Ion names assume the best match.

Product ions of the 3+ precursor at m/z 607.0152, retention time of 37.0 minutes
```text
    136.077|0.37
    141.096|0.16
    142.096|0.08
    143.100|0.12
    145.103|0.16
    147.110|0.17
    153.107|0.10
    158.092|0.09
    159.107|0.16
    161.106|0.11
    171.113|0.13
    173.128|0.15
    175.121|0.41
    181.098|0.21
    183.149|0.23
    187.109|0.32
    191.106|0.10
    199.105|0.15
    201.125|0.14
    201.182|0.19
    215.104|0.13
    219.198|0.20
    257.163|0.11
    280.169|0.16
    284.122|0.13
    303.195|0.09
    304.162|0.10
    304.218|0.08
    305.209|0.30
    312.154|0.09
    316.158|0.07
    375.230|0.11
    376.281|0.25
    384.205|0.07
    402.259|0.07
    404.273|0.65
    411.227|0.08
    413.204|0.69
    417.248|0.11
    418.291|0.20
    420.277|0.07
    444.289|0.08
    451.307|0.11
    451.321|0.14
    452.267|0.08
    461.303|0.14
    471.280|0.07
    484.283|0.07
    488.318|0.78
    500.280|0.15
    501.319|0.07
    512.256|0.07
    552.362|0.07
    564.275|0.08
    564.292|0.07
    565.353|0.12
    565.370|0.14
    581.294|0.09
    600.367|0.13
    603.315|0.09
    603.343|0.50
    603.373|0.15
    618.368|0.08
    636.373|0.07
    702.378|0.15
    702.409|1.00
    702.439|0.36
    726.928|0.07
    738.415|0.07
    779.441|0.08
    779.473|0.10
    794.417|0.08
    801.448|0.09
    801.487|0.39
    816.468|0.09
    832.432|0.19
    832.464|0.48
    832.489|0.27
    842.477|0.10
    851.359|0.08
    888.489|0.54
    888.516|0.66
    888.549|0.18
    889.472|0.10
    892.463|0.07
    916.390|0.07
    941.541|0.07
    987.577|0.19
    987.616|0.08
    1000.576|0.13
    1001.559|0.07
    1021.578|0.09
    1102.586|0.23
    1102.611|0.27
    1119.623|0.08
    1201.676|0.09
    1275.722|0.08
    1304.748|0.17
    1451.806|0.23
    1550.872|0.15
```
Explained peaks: 175.12 -> y1 +R; 375.23 -> y3 +TV; 488.32 -> y4 +L; 603.34 -> y5 +D; 702.41 -> y6 +V; 801.49 -> y7 +V; 888.52 -> y8 +S; 987.58 -> y9 +V; 1102.61 -> y10 +D; 1201.68 -> y11 +V; 404.27 -> b1 +(+304.21)-V; 618.37 -> b3 +P(+15.99)T; 832.46 -> b5 +VD; 158.09 -> y1-17; 257.16 -> y2-17; 600.37 -> b3-18; 1000.58 -> b7-18; 376.28 -> a1; 305.21 -> tag ion
Assignment: (+304.21)-VP(+15.99)TVDVSVVDLTVR
Est. probability: 75%

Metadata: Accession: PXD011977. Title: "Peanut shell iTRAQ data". Source organism: Arachis hypogaea. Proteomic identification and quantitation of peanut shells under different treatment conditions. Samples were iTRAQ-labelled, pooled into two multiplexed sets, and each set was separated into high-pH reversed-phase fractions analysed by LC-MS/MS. The sample: run type: fraction series; material: shell; extract: high-pH reversed-phase peptide fraction; itraq channels: mixed treatment conditions. The proteins had been digested by trypsin. Tandem mass spectra were obtained on TripleTOF 5600.